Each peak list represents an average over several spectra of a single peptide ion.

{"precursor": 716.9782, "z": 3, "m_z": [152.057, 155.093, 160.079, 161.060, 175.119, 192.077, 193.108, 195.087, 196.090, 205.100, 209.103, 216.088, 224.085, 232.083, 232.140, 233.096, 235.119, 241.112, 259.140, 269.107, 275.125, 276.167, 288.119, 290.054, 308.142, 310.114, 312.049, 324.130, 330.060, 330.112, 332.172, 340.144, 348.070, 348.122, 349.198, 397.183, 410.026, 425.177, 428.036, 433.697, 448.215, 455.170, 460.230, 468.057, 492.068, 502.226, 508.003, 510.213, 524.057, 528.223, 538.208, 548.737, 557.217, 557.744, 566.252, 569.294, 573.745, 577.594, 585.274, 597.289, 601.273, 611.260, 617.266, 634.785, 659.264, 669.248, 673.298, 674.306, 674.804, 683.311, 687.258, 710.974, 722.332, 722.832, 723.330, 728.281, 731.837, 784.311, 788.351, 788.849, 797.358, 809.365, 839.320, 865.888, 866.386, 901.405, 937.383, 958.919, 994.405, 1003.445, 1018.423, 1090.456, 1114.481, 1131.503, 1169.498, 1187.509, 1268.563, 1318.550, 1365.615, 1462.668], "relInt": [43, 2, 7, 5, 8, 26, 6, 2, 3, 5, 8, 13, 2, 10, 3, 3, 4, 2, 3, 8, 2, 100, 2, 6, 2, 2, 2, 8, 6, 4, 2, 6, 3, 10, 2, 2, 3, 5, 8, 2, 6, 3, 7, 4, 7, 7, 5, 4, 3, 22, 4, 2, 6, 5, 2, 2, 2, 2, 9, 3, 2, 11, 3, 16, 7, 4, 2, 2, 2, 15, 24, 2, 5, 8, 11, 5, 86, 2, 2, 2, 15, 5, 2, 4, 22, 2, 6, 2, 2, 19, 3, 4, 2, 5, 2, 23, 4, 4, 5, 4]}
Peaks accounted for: 175.119 y1, 276.167 y2, 448.215 y4, 585.274 y5, 722.332 y6, 809.365 y7, 866.386 y8, 433.697 y8²⁺, 1003.445 y9, 502.226 y9²⁺, 1131.503 y10, 566.252 y10²⁺, 1268.563 y11, 634.785 y11²⁺, 1365.615 y12, 683.311 y12²⁺, 1462.668 y13, 731.837 y13²⁺, 797.358 y14²⁺, 865.888 y15²⁺, 901.405 y16²⁺, 601.273 y16³⁺, 958.919 y17²⁺, 673.298 y18³⁺, 233.096 b2, 348.122 b3, 687.258 b6, 784.311 b7, 1018.423 b9, 573.745 b10²⁺, 937.383 b17²⁺, 259.140 y2-NH3, 1114.481 y10-NH3, 557.744 y10-NH3²⁺, 674.306 y12-H2O²⁺, 674.804 y12-NH3²⁺, 722.832 y13-H2O²⁺, 723.330 y13-NH3²⁺, 788.351 y14-H2O²⁺, 788.849 y14-NH3²⁺, 330.112 b3-H2O, 538.208 b5-H2O, 669.248 b6-H2O, 205.100 a2, 659.264 a6, 710.974 precursor-H2O³⁺, 195.087 internal HG, 209.103 internal AH, 235.119 internal PH, 241.112 internal HM-CO, 269.107 internal HM, 275.125 internal HH, 288.119 internal TDA, 310.114 internal HGD, 324.130 internal DAH, 332.172 internal PPH, 340.144 internal AHM, 425.177 internal TDAH, 455.170 internal DAHM, 460.230 internal PPHQ, 597.289 internal PPHQH
First choice: MTDAHMPPHQHGSHHGDTR
Estimated probability: 0.99
Mods: none
Calculated monoisotopic mass: 2147.9126 Da
Share of listed intensity explained: 66%
Protein: N-methyl-L-tryptophan oxidase (solA, P40874)
Residues: 30-48
Taxon: Escherichia coli
Stretches of unproven order: G16-D17

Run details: Sampled organism(s): Escherichia coli. Tandem mass spectra were obtained by HCD.